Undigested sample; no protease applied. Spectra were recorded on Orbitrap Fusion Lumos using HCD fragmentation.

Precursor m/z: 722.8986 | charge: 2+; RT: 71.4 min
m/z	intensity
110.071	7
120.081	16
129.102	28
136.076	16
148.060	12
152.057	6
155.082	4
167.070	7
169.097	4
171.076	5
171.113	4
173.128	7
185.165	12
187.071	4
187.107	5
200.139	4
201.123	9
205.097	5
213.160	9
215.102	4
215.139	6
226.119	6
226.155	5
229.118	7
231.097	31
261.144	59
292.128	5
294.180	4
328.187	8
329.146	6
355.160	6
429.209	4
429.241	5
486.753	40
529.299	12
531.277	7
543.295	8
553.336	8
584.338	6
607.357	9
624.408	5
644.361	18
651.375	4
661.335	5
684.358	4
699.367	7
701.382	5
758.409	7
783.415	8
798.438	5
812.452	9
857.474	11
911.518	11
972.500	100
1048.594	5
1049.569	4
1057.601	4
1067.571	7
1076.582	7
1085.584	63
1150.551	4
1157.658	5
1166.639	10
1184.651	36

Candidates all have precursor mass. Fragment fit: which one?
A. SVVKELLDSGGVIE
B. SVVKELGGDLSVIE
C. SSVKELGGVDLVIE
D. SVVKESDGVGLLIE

It is C, SSVKELGGVDLVIE.

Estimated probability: 98%
Peak identities:
| m/z | ion |
|---|---|
| 148.060 | y1 |
| 169.097 | SV-H2O internal |
| 171.113 | LG internal |
| 185.165 | LV-CO internal |
| 187.107 | SV internal |
| 201.123 | DL-CO internal |
| 213.160 | LV internal |
| 215.102 | VD internal |
| 229.118 | DL internal |
| 261.144 | y2 |
| 328.187 | VDL internal |
| 329.146 | GGVD internal |
| 429.241 | b9++ |
| 486.753 | b10++ |
| 531.277 | b5 |
| 543.295 | b11++ |
| 644.361 | b6 |
| 684.358 | b7-NH3 |
| 701.382 | b7 |
| 758.409 | b8 |
| 857.474 | b9 |
| 972.500 | b10 |
| 1067.571 | b11-H2O |
| 1085.584 | b11 |
| 1166.639 | b12-H2O |
| 1184.651 | b12 |